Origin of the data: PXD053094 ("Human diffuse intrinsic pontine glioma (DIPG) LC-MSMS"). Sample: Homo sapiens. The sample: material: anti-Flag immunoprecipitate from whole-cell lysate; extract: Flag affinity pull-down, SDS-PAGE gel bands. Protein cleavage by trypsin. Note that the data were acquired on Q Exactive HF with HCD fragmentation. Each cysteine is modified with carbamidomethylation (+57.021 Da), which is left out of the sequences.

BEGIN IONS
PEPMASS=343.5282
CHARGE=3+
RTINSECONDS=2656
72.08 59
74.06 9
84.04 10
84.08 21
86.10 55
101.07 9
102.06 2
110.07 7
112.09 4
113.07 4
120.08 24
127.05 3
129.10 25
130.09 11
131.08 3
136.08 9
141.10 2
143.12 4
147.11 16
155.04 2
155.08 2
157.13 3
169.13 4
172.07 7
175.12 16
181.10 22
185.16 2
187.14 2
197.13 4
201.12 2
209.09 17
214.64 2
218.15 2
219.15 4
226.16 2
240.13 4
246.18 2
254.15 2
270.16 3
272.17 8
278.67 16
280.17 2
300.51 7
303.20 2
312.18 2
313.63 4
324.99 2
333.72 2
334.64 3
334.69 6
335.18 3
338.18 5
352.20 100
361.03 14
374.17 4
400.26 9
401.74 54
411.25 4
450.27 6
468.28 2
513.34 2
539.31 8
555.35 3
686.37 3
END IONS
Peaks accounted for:
m/z 352.20: y5++
m/z 72.08: Imm-V
m/z 401.74: y6++
m/z 120.08: Imm-F
m/z 209.09: b2-H2O
m/z 175.12: y1
m/z 278.67: y4++
m/z 84.04: Imm-E-H2O
m/z 101.07: Imm-Q
m/z 539.31: y4-NH3
m/z 272.17: y2
m/z 300.51: y7+++
m/z 450.27: y7++
m/z 411.25: y3-NH3
m/z 112.09: Imm-R-NH3
m/z 169.13: internal PV-CO
m/z 197.13: internal PV
m/z 686.37: y5-NH3
m/z 270.16: y4-NH3++
m/z 102.06: a1
m/z 214.64: y3++
Shortlist:
1. EPVFQRPR [0.99]
Formula: C46H73N15O12
Calculated mass: 1027.5563 Da
Precursor mass error: +6.3 ppm
Share of listed intensity explained: 55%
Backbone bonds with an ion: 7 of 7
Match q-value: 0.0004
Protein's organism: Homo sapiens
Precursor neutral mass: 1027.563 Da
Order not fixed by the main ion series: none